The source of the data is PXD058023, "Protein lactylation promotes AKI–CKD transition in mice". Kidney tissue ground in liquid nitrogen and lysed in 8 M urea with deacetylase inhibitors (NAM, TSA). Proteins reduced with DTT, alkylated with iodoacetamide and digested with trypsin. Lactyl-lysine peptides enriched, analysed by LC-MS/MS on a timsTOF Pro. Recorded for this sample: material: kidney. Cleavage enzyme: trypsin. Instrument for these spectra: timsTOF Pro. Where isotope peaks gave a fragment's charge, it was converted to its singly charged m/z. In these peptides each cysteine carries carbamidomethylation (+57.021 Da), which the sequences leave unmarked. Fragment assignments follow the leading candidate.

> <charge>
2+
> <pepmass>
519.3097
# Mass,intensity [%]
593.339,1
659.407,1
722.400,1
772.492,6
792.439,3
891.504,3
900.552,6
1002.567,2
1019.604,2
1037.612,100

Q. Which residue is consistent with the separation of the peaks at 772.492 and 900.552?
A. That is a gap of 128.060, so it matches glutamine (Q) (residue mass 128.059).

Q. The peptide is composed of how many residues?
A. A total of 8 residues.

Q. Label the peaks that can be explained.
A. [(659.407, "y5"), (772.492, "y6 +I"), (900.552, "y7 +Q"), (593.339, "b4"), (792.439, "b6 +QA"), (891.504, "b7 +V"), (1037.612, "prec")]

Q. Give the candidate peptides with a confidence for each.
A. HQIK(+86.04)QAVK [highly likely]